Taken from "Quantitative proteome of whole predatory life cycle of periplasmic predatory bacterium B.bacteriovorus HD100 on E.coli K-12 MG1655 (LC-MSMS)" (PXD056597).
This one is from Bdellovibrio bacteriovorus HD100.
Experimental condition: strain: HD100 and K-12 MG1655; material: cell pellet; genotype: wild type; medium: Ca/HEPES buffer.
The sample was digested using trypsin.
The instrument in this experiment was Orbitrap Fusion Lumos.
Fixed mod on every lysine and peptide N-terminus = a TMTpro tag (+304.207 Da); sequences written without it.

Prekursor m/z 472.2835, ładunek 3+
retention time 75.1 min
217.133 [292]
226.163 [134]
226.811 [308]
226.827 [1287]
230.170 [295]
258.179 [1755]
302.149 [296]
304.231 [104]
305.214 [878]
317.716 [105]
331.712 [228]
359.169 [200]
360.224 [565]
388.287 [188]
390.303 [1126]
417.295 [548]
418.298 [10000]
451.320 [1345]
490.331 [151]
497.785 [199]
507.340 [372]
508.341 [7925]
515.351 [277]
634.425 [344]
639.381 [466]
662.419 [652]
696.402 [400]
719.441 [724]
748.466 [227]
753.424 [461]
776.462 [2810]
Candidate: LPFGGMGK [0.99]
Chemical formula: C53[13C]14H109N11[15N]4O15S
Share of listed intensity explained: 82%
Organism: Bdellovibrio bacteriovorus
Precursor neutral mass: 1413.829 Da
Residues whose order the peaks leave open: none
Peaks accounted for:
217.133 [292] none
226.163 [134] y1++
226.811 [308] none
226.827 [1287] none
230.170 [295] none
258.179 [1755] none
302.149 [296] int PFG
304.231 [104] none
305.214 [878] cleaved tag
317.716 [105] none
331.712 [228] none
359.169 [200] int PFGG
360.224 [565] none
388.287 [188] none
390.303 [1126] a1
417.295 [548] none
418.298 [10000] b1
451.320 [1345] y1
490.331 [151] y2-H2O
497.785 [199] none
507.340 [372] none
508.341 [7925] y2
515.351 [277] b2
634.425 [344] a3
639.381 [466] y3
662.419 [652] b3
696.402 [400] y4
719.441 [724] b4
748.466 [227] a5
753.424 [461] y5
776.462 [2810] b5